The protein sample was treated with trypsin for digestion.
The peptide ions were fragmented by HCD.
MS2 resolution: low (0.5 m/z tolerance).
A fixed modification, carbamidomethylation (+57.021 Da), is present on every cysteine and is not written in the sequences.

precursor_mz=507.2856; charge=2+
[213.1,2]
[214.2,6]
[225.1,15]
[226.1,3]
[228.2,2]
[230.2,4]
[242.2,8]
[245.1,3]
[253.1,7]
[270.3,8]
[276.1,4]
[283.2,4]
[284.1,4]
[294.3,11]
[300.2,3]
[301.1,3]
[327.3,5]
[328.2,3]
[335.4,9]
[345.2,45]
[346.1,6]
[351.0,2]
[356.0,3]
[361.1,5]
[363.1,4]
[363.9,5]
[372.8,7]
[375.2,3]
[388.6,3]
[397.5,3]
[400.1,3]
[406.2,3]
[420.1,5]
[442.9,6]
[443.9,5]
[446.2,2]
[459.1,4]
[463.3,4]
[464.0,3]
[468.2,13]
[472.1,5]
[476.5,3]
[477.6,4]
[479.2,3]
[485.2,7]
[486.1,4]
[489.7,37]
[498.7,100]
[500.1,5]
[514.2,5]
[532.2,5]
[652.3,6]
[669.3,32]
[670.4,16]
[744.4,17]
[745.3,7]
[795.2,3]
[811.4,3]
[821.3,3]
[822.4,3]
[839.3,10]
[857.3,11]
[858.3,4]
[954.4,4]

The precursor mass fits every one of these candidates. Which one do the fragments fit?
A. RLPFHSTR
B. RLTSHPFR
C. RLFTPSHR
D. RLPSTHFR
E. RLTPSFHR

A, which is RLPFHSTR.

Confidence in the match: very strong
Fragment ions:
a2 242.2
b2-NH3 253.1
y2 276.1
y3-H2O 345.2
y3 363.1
y4 500.1
b4 514.2
y6 744.4
y6 M+1 745.3
b7-H2O 821.3
b7 839.3
y7 857.3
y7 M+1 858.3